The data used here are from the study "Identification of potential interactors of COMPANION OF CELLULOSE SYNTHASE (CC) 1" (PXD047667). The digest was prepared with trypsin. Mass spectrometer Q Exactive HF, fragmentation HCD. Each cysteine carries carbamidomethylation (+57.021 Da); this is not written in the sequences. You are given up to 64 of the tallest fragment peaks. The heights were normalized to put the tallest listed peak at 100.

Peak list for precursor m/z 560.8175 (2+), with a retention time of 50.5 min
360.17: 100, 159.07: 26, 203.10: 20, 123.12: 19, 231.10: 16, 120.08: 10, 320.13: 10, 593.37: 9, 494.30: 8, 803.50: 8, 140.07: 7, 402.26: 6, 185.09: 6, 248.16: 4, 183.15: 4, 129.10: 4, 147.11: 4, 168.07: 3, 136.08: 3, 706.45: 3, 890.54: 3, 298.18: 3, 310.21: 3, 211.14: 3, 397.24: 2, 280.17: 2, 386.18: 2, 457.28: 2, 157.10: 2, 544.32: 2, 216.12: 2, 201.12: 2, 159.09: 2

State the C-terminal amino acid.
K, lysine.

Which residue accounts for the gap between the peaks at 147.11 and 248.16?
Between the peaks lies a gap of 101.05, matching threonine (T), for which the residue mass is 101.05.

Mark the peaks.
| m/z | ion |
|---|---|
| 203.10 | a2 |
| 231.10 | b2 |
| 120.08 | F immonium |
| 593.37 | y5 |
| 494.30 | y4 |
| 803.50 | y7 |
| 402.26 | y7++ |
| 248.16 | y2 |
| 129.10 | y1-H2O |
| 147.11 | y1 |
| 706.45 | y6 |
| 890.54 | y8 |
| 298.18 | internal SPI |
| 310.21 | internal PIV |
| 397.24 | internal SPIV |
| 280.17 | internal SPI-H2O |
| 457.28 | internal PIVF |

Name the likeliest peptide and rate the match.
TESPIVFVTK
Match probability: 99%

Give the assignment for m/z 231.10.
The peak at m/z 231.10 is b2: the first 2 residues (TE), charge 1+.